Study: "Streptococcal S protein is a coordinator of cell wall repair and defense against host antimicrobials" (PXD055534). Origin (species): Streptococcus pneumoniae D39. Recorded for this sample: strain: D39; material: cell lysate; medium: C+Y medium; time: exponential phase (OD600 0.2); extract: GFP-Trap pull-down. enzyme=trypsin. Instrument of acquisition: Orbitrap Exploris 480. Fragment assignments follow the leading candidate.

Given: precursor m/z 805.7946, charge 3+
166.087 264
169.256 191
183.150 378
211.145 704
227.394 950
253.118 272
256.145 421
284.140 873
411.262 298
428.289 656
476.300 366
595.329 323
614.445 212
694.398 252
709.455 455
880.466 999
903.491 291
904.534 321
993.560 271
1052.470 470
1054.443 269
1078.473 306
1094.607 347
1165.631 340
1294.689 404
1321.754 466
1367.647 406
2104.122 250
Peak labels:
166.087,y1 +F
253.118,y2 +S
880.466,y8
993.560,y9 +L
1094.607,y10 +T
1165.631,y11 +A
1294.689,y12 +E
428.289,b4
709.455,b7 +PAI
476.300,b9^2+ +LE
1321.754,b13
411.262,b4-NH3
Shortlist:
1. SLKVPAILEAVEATLGRPAFVSF (probable)
Formula: C113H183N27O31; Calculated monoisotopic mass: 2414.3573 Da; Precursor mass error: +1.9 ppm; Matched intensity: 44%; Cleavages seen: 10 of 22; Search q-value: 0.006; Protein: Small ribosomal subunit protein uS4 (rpsD, Q04MZ3); Location: 146-168; Neutral mass: 2414.362 Da; Specificity: one end was not made by the enzyme; Residues the ladder does not order: S1-V4, P5-I7, L8-E9, A10-V11, G16-V21